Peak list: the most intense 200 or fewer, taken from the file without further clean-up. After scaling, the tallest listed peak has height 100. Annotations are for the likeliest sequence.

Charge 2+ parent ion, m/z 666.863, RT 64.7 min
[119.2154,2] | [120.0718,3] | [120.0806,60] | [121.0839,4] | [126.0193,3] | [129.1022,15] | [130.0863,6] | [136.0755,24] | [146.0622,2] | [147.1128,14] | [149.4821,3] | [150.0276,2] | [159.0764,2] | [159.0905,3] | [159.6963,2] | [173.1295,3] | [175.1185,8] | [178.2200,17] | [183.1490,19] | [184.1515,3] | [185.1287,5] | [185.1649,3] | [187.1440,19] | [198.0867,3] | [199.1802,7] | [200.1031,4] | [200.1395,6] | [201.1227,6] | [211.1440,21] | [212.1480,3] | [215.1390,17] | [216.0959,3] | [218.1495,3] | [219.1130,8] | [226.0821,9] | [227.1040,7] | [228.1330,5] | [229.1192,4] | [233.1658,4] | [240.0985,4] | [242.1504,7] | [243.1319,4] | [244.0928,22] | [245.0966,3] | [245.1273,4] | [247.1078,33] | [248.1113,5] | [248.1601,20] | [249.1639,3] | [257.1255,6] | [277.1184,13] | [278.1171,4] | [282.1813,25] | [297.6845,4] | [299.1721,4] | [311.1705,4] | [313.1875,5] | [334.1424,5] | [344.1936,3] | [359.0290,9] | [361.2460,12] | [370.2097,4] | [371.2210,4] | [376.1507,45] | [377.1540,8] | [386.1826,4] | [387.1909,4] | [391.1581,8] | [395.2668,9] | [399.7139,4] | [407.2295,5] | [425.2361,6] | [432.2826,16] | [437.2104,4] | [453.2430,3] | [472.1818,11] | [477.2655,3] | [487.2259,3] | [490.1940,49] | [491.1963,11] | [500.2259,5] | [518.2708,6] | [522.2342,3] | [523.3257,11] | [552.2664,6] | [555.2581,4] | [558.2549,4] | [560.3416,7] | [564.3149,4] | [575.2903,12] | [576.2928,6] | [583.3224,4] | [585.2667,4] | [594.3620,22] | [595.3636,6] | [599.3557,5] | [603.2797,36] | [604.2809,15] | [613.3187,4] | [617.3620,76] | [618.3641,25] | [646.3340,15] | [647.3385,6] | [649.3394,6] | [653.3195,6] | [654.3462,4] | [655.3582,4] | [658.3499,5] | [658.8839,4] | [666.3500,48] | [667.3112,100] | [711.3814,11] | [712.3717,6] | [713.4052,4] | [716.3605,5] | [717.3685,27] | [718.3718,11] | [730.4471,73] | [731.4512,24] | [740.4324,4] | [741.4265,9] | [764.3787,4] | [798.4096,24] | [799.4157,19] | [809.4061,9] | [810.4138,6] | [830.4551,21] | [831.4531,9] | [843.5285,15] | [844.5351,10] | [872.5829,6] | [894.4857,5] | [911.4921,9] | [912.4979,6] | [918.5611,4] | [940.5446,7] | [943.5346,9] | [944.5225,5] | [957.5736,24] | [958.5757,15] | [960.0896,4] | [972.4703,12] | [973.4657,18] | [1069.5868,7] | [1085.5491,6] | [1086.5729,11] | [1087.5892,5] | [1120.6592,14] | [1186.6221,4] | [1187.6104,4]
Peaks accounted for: 147.1128 -> y1; 248.1601 -> y2; 361.2460 -> y3; 432.2826 -> y4; 560.3416 -> y5; 617.3620 -> y6; 730.4471 -> y7; 843.5285 -> y8; 957.5736 -> y9; 247.1078 -> b2; 376.1507 -> b3; 490.1940 -> b4; 603.2797 -> b5; 716.3605 -> b6; 972.4703 -> b9; 1186.6221 -> b11; 129.1022 -> y1-H2O; 130.0863 -> y1-NH3; 599.3557 -> y6-H2O; 940.5446 -> y9-NH3; 1069.5868 -> y10-NH3; 472.1818 -> b4-H2O; 585.2667 -> b5-H2O; 219.1130 -> a2; 658.3499 -> p-NH3++; 185.1287 -> internal AL; 187.1440 -> internal LT-CO; 200.1031 -> internal QA; 200.1395 -> internal NL-CO; 215.1390 -> internal LT; 216.0959 -> internal EN-CO; 226.0821 -> internal EN-H2O; 228.1330 -> internal NL; 244.0928 -> internal EN; 257.1255 -> internal GQA; 277.1184 -> internal FE; 299.1721 -> internal LGQ; 313.1875 -> internal QAL; 370.2097 -> internal LGQA; 120.0806 -> imm F; 121.0839 -> imm F M+1; 245.0966 -> internal EN M+1; 248.1113 -> b2 M+1; 249.1639 -> y2 M+1; 377.1540 -> b3 M+1; 491.1963 -> b4 M+1; 604.2809 -> b5 M+1; 618.3641 -> y6 M+1; 731.4512 -> y7 M+1; 844.5351 -> y8 M+1; 958.5757 -> y9 M+1
Peptide call: (fo)-AFENLLGQALTK
Match confidence: strong, 90%
PTMs: formylation on the N-terminus
Elemental formula: C60H97N15O19
Calculated monoisotopic mass: 1331.7085 Da
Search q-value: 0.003
Taxon: Homo sapiens
Order not fixed by the main ion series: A1-F2

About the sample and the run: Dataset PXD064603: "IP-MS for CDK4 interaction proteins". Derived from Homo sapiens. Recorded for this sample: strain: HEK-293T; material: cells; genotype: Flag empty vector; treatment: anti-Flag immunoprecipitation; time: 48 h after transfection; extract: Flag M2-agarose pull-down, SDS-PAGE. Digested with trypsin. Instrument: Orbitrap Fusion Lumos, HCD.